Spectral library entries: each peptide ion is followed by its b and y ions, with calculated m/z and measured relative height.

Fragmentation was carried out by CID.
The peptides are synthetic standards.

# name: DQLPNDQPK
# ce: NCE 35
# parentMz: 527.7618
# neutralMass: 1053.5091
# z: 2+
(244.09,54) b2+
(244.13,54) y4++
(244.17,54) y2+
(349.68,1) y6++
(357.18,36) b3+
(372.22,8) y3+
(406.22,5) y7++
(454.23,1) b4+
(470.25,1) y8++
(487.25,1) y4+
(568.27,1) b5+
(601.29,1) y5+
(683.30,11) b6+
(698.35,100) y6+
(811.36,45) b7+
(811.43,45) y7+
(908.41,1) b8+

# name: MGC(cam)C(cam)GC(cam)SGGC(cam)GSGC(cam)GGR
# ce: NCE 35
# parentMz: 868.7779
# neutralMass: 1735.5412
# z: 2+
(289.16,10) y3+
(349.10,11) b3+
(434.16,1) y9++
(449.19,11) y4+
(506.19,46) y11++
(506.21,46) y5+
(509.13,7) b4+
(566.15,7) b5+
(593.25,22) y6+
(614.72,2) y13++
(650.27,78) y7+
(694.73,13) y14++
(726.18,18) b6+
(774.75,68) y15++
(803.26,32) y16++
(810.30,38) y8+
(813.21,8) b7+
(924.34,86) y10+
(927.26,8) b9+
(1011.37,100) y11+
(1087.29,19) b10+
(1144.31,5) b11+
(1171.40,33) y12+
(1228.43,59) y13+
(1231.34,16) b12+
(1288.36,2) b13+
(1388.46,34) y14+
(1448.39,13) b14+
(1505.42,5) b15+
(1548.49,1) y15+
(1562.44,6) b16+
(1605.51,1) y16+

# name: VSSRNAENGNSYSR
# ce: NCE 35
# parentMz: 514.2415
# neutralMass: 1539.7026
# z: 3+
(175.12,6) y1+
(187.11,21) b2+
(213.11,1) y3++
(256.63,4) y4++
(262.15,23) y2+
(272.65,2) b5++
(274.14,1) b3+
(308.16,6) b6++
(313.65,14) y5++
(342.16,2) y6++
(372.69,45) b7++
(399.18,28) y7++
(425.21,71) y3+
(429.71,65) b8++
(430.24,65) b4+
(458.22,36) b9++
(463.70,6) y8++
(499.22,22) y9++
(512.25,3) y4+
(515.24,1) b10++
(544.28,5) b5+
(556.24,3) y10++
(558.76,26) b11++
(615.32,18) b6+
(626.29,55) y5+
(634.29,4) y11++
(640.29,7) b12++
(677.81,85) y12++
(683.31,65) y6+
(721.32,100) y13++
(744.36,58) b7+
(797.35,54) y7+
(858.41,7) b8+
(915.43,8) b9+
(926.40,2) y8+
(997.43,1) y9+
(1029.47,2) b10+
(1111.48,1) y10+
(1116.50,1) b11+

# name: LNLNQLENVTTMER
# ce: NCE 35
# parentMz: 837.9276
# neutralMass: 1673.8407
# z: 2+
(304.16,9) y2+
(341.22,4) b3+
(435.20,24) y3+
(455.26,8) b4+
(490.23,2) y8++
(536.25,46) y4+
(583.32,18) b5+
(610.80,3) y10++
(637.30,100) y5+
(667.82,8) y11++
(696.40,18) b6+
(724.36,30) y12++
(736.37,33) y6+
(781.39,15) y13++
(825.45,22) b7+
(850.41,52) y7+
(939.49,8) b8+
(979.45,85) y8+
(1038.56,35) b9+
(1092.54,70) y9+
(1139.61,14) b10+
(1220.59,27) y10+
(1240.65,16) b11+
(1334.64,33) y11+
(1371.69,5) b12+
(1447.72,8) y12+
(1500.74,11) b13+

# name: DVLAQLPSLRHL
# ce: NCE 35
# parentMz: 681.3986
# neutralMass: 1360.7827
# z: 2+
(215.10,4) b2+
(269.16,3) y2+
(328.19,11) b3+
(361.72,1) y6++
(399.22,9) b4+
(418.26,1) y7++
(425.26,7) y3+
(482.29,3) y8++
(517.81,8) y9++
(527.28,7) b5+
(538.35,2) y4+
(547.32,1) b10++
(574.35,10) y10++
(615.85,13) b11++
(623.89,11) y11++
(625.38,11) y5+
(640.37,19) b6+
(722.43,100) y6+
(737.42,1) b7+
(824.45,1) b8+
(835.51,28) y7+
(937.54,2) b9+
(963.57,17) y8+
(1034.61,9) y9+
(1093.64,8) b10+
(1147.69,2) y10+
(1230.70,1) b11+
(1246.76,1) y11+